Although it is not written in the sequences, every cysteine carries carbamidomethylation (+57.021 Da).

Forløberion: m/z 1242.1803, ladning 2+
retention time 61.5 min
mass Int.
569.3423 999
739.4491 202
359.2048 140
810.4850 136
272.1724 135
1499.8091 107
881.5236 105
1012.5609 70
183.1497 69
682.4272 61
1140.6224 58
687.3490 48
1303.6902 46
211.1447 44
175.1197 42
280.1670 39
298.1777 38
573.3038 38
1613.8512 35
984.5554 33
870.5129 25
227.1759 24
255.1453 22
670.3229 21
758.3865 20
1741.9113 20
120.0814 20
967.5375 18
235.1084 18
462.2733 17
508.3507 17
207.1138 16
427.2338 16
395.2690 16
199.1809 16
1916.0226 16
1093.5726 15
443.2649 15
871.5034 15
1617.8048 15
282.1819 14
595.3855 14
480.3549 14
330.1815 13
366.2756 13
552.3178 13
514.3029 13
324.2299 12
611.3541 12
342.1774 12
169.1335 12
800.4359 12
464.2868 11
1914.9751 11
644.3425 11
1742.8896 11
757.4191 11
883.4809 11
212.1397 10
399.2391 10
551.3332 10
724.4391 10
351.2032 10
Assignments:
175.1197,y1 +R
272.1724,y2 +P
359.2048,y3 +S
569.3423,y5 +PL
682.4272,y6 +L
739.4491,y7 +G
810.4850,y8 +A
881.5236,y9 +A
1012.5609,y10 +M
1140.6224,y11 +Q
1303.6902,y12 +Y
1499.8091,y14 +PV
1613.8512,y15 +N
1741.9113,y16 +Q
1093.5726,y20^2
227.1759,b2 +LL
395.2690,b4 +AP
508.3507,b5 +L
595.3855,b6 +S
870.5129,b8 +FQ
984.5554,b9 +N
255.1453,y2-NH3
342.1774,y3-NH3
551.3332,y5-H2O
552.3178,y5-NH3
724.4391,b7-H2O
199.1809,a2
480.3549,a5
183.1497,internal-PL-CO
207.1138,internal-SF-CO
211.1447,internal-PL
235.1084,internal-SF
280.1670,internal-PLS-H2O
282.1819,internal-LAP
298.1777,internal-PLS
324.2299,internal-LPL
573.3038,internal-PLSFQ
687.3490,internal-PLSFQN
120.0814,immonium F
Call: LLAPLSFQNPVYQMAAGLPLSPR
Reliability: very high, 99%
Also possible: none close
Calculated mass: 2482.3406 Da
Error: +2.2 ppm
Share of listed intensity explained: 89%
Cleavages seen: 19 of 22
Protein: Disabled homolog 2-interacting protein (DAB2IP, Q5VWQ8)
Protein positions: 822-844
Organism: Homo sapiens
Precursor neutral mass: 2482.346 Da
Order not shown by the fragments: P10-V11, P19-L20

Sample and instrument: The sample was taken from Homo sapiens. Precursor fragmentation: HCD.